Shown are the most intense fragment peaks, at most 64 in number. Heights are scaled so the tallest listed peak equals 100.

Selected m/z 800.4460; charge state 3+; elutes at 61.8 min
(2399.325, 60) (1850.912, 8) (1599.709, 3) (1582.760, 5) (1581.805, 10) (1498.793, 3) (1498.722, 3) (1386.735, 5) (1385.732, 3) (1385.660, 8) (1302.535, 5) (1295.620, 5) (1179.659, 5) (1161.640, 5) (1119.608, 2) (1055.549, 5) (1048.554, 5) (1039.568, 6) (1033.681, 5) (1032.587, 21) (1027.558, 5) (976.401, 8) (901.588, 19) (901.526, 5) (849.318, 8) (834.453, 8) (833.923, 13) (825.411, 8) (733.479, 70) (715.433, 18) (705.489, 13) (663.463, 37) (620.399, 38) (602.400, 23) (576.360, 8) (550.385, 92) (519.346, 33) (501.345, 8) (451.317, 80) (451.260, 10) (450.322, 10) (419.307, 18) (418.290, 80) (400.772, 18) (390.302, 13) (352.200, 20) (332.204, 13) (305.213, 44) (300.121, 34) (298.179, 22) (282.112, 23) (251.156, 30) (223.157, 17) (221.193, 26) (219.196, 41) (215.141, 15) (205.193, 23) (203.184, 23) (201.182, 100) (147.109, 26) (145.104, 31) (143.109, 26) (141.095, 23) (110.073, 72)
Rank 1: (itraq8)-LTTLPSDFC(mmts)GLTHLVK(itraq8)
Confidence: firm
Mods: an iTRAQ 8-plex tag on the N-terminus, methylthio (MMTS) blocking on C9 and an iTRAQ 8-plex tag on K16 | Chemical formula: C94[13C]14H179N25[15N]2O29S2 | Theoretical neutral mass: 2398.3214 Da | Bonds covered: 12 of 15 | Source protein: Leucine-rich repeat-containing protein 59 (LRRC59, Q96AG4) | Position in protein: 51-66 | Organism: Homo sapiens | Precursor neutral mass: 2398.316 Da | Order not fixed by the main ion series: P5-D7, C9-G10
Fragment matches:
| m/z | ion |
|---|---|
| 110.07 | imm(H) |
| 300.12 | internal PSD |
| 305.21 | tag ion |
| 352.20 | internal LTH |
| 390.30 | a1 |
| 400.77 | y4²⁺ |
| 418.29 | b1 |
| 451.32 | y1 |
| 519.35 | b2 |
| 550.39 | y2 |
| 620.40 | b3 |
| 663.46 | y3 |
| 733.48 | b4 |
| 825.41 | y12-NH3²⁺ |
| 833.92 | y12²⁺ |
| 901.59 | y5 |
| 1032.59 | b7 |
| 1161.64 | b8-H2O |
| 1179.66 | b8 |
| 1385.66 | b10 |
| 1581.81 | b12-H2O |
| 2399.33 | precursor |

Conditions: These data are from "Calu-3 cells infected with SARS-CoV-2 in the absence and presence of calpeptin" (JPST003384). Material from Homo sapiens was analysed. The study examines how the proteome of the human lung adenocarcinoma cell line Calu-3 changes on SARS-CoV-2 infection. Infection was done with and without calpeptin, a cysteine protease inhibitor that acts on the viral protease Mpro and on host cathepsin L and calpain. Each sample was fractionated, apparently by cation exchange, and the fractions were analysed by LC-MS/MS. Sample conditions: strain: Calu-3; material: cells. The protease used was trypsin. Instrument of acquisition: TripleTOF 5600.